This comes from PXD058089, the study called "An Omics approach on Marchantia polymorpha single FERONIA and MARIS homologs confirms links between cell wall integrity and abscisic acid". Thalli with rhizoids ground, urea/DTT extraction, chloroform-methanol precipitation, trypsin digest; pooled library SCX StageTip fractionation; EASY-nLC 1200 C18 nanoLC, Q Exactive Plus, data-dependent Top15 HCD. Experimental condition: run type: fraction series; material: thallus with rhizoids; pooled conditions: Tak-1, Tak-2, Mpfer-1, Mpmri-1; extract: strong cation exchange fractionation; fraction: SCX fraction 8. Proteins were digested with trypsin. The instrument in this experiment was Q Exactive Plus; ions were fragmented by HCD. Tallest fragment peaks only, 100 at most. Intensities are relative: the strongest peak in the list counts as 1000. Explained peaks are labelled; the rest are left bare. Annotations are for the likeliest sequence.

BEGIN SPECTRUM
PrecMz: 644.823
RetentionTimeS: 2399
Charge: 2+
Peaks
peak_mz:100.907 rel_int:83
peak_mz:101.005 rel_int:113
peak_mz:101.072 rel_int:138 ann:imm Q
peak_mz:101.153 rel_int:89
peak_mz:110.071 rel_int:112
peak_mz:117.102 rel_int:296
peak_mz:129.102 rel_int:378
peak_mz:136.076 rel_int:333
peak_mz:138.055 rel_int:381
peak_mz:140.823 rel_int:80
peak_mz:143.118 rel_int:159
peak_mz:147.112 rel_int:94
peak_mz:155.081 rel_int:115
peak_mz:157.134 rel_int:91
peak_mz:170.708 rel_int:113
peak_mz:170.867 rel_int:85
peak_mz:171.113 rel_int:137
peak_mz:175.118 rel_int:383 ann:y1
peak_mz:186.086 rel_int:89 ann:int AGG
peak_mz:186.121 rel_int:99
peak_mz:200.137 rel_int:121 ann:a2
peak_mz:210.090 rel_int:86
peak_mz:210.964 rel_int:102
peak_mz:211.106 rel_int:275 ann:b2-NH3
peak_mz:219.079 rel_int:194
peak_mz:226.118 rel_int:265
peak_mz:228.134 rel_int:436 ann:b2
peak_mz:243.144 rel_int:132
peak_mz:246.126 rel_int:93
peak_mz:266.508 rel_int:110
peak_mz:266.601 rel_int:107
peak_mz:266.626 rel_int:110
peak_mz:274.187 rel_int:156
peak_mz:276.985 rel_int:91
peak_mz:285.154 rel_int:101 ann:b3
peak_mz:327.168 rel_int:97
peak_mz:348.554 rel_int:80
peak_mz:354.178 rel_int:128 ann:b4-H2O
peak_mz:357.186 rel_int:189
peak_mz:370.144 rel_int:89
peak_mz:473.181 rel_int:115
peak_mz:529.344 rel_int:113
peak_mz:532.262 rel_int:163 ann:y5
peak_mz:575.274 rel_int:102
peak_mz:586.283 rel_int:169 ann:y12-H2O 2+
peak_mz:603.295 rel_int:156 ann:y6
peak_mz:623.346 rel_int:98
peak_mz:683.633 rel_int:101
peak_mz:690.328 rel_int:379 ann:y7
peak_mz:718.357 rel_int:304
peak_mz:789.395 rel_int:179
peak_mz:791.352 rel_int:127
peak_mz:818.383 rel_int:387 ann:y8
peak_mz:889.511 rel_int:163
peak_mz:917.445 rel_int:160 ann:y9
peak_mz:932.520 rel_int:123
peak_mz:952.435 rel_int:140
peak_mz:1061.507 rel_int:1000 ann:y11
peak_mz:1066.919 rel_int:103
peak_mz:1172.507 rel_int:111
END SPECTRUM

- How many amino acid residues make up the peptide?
  Residues: 13.

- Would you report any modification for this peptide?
  None.

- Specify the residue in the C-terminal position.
  It is arginine (R).

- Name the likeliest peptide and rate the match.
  {"VQGSVQSAGGWGR": 0.99}

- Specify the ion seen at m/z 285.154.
  It is b3 at m/z 285.154: the first 3 residues (VQG), charge 1+.

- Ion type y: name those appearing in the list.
  y1, y5, y6, y7, y8, y9 and y11.

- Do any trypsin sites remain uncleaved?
  No missed sites.

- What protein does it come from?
  non-specific serine/threonine protein kinase (Mp_3g04270, A0AAF6AXB7), residues 434 to 446; it is shared, with other genes numbering 1.